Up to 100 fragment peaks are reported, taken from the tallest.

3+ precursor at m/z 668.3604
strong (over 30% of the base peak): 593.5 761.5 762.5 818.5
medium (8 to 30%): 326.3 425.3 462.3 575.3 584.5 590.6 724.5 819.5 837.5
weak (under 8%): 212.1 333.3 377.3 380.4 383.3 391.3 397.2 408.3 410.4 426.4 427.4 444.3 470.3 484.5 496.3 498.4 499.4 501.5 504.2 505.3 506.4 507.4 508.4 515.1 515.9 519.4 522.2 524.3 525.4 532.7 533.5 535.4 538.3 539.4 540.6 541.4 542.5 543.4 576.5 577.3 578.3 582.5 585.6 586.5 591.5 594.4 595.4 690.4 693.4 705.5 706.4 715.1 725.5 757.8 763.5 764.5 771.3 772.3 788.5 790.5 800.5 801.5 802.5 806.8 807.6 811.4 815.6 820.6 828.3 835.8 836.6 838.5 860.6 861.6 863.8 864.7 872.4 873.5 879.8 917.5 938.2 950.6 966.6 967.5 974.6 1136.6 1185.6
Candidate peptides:
1. KFDK[Carboxymethyl]QIPNNVVSLESAR, 0.70
Observed mass: 2002.059 Da
Peaks accounted for: y7 = 761.5 | b6 = 818.5 | y7 iso1 = 762.5 | y11^2 = 593.5 | b6 iso1 = 819.5 | y11-H2O^2 = 584.5 | y5 = 575.3 | y4 = 462.3 | y8 = 860.6 | b4 = 577.3 | y3 = 333.3 | y5 iso1 = 576.5 | b6-NH3 = 801.5 | b6-H2O = 800.5 | y9 = 974.6 | y8 iso1 = 861.6 | b3 = 391.3 | y11 = 1185.6 | b6-NH3 iso1 = 802.5 | y4-H2O = 444.3 | b4 iso1 = 578.3

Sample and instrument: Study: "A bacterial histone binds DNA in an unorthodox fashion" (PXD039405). The sample: organism: Bdellovibrio bacteriovorus; material: cells; extract: sucrose gradient top fraction (soluble cytosolic proteins); method: LTQ Orbitrap Velos, CID, 120 min stepped gradient. Proteolytic enzyme: trypsin. Acquired with CID fragmentation. Fragment masses are of low resolution, good to about 0.5 m/z.